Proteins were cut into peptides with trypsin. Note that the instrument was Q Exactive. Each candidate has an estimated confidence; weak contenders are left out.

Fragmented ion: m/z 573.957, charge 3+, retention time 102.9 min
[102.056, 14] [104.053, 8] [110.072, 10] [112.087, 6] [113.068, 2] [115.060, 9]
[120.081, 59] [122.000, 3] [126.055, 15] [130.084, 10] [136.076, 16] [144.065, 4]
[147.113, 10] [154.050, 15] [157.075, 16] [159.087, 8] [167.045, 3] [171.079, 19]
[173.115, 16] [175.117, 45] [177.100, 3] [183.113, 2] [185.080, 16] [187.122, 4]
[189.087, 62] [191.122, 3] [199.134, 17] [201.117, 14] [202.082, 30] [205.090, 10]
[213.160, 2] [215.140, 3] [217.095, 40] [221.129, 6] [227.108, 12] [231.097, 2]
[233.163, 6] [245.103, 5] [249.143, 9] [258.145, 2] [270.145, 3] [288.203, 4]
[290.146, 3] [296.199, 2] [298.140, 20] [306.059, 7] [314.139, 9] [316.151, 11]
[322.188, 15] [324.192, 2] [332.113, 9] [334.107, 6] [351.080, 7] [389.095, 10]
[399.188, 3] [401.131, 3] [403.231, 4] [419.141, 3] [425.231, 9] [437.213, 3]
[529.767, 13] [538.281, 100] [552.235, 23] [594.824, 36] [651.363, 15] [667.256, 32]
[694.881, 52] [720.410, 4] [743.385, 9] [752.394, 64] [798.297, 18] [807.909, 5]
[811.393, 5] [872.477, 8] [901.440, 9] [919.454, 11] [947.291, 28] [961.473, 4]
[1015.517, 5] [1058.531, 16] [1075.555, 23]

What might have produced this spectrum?
SEDSLIPEEEFLRR
Conf.: secure

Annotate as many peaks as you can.
175.117 = y1; 720.410 = y5; 425.231 = y6^2+; 1075.555 = y8; 538.281 = y8^2+; 594.824 = y9^2+; 651.363 = y10^2+; 694.881 = y11^2+; 752.394 = y12^2+; 332.113 = b3; 419.141 = b4; 961.473 = y7-NH3; 1058.531 = y8-NH3; 529.767 = y8-NH3^2+; 743.385 = y12-H2O^2+; 807.909 = y13-H2O^2+; 401.131 = b4-H2O; 189.087 = a2; 298.140 = internal DSL-H2O; 316.151 = internal DSL; 102.056 = E immonium; 112.087 = R-NH3 immonium; 120.081 = F immonium

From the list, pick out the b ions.
b3 and b4.

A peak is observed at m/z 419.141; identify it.
The peak at m/z 419.141 is the ion b4, which here means the first 4 residues (SEDS), charge 1+.

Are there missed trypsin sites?
n = 1; after R13.

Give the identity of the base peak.
Peak m/z 538.281 -> y8^2+: the last 8 residues (PEEEFLRR), charge 2+.